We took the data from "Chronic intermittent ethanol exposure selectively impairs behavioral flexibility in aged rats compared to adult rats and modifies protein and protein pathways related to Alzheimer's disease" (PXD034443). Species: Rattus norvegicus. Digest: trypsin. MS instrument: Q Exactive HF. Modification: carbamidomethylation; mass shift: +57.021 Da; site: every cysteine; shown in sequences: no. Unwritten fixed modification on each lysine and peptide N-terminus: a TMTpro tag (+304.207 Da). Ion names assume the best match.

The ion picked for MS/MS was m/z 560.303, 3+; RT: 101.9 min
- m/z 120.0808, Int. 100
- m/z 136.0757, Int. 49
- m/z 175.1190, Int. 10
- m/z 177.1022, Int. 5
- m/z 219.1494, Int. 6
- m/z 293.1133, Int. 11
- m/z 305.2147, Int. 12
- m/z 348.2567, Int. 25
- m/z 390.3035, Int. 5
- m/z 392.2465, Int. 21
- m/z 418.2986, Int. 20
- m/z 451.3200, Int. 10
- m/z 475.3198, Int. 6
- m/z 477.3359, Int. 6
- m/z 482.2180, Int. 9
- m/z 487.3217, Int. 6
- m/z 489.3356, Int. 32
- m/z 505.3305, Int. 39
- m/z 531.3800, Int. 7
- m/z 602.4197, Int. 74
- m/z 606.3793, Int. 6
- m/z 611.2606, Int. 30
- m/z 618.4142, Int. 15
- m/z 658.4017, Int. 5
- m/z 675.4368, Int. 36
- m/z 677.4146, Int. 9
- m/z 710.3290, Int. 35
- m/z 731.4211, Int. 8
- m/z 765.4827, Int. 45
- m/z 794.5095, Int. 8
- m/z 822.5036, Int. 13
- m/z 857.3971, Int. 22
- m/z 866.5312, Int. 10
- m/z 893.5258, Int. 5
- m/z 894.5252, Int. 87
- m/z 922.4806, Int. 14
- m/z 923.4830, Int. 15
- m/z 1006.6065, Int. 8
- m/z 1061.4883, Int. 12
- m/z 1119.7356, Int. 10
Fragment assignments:
175.1190 → y1 +R
482.2180 → y3 +CF
611.2606 → y4 +E
710.3290 → y5 +V
857.3971 → y6 +F
1061.4883 → y8 +GF
392.2465 → b1 +S
505.3305 → b2 +I
618.4142 → b3 +I
675.4368 → b4 +G
822.5036 → b5 +F
487.3217 → b2-H2O
477.3359 → a2
794.5095 → a5
120.0808 → Imm-F
305.2147 → intact tag
Call: SIIGFFVECFR, near certain, 99%
Mods: only the fixed ones
Elemental formula: C73[13C]7H120N16[15N]2O19S
Monoisotopic mass: 1677.8873 Da
Explained intensity: 44%
Backbone bonds with an ion: 9 of 10
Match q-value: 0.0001
Precursor neutral mass: 1677.887 Da
Stretches of unproven order: C9-F10